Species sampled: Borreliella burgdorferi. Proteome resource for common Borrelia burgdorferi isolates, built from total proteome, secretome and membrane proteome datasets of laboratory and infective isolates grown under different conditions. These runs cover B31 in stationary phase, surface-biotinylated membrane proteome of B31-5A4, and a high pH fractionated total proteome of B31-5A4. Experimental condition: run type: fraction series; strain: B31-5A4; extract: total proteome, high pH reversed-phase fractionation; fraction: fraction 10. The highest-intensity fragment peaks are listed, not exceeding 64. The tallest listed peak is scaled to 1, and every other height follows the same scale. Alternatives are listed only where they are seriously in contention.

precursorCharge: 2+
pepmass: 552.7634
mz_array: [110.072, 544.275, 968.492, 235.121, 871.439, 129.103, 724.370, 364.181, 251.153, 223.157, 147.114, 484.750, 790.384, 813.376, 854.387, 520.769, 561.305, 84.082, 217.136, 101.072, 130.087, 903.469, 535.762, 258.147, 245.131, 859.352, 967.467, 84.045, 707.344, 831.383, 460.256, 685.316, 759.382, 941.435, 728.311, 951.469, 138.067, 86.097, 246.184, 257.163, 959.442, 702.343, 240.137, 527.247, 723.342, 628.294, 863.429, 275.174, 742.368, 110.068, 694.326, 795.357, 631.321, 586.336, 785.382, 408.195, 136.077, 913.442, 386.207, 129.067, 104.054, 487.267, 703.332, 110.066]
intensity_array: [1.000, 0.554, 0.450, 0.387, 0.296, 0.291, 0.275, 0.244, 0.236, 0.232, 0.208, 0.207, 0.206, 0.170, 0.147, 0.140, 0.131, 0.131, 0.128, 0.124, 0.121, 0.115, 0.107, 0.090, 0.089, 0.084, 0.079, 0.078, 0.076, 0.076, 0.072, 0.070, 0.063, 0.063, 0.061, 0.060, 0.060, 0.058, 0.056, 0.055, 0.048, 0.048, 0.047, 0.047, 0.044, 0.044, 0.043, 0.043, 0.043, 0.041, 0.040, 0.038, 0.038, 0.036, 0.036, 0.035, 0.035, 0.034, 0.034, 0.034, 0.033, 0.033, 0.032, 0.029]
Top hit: HLM(+15.99)SGEGMVK, likely; or HLMSGEGM(+15.99)VK, unlikely
Positional isomers that this scan does not fully resolve.
Observed mass: 1103.512 Da
Ion assignments, assuming the first:
mz,ion
84.05,imm. E-H2O
84.08,imm. K-NH3
86.10,imm. L/I
104.05,imm. M
110.07,imm. H
129.10,y1-H2O
130.09,y1-NH3
147.11,y1
223.16,a2
246.18,y2
251.15,b2
520.77,parent-CH4SO++
707.34,y7
728.31,b7
790.38,y8-CH4SO
795.36,b8-CH4SO
854.39,y8
859.35,b8
903.47,y9-CH4SO
967.47,y9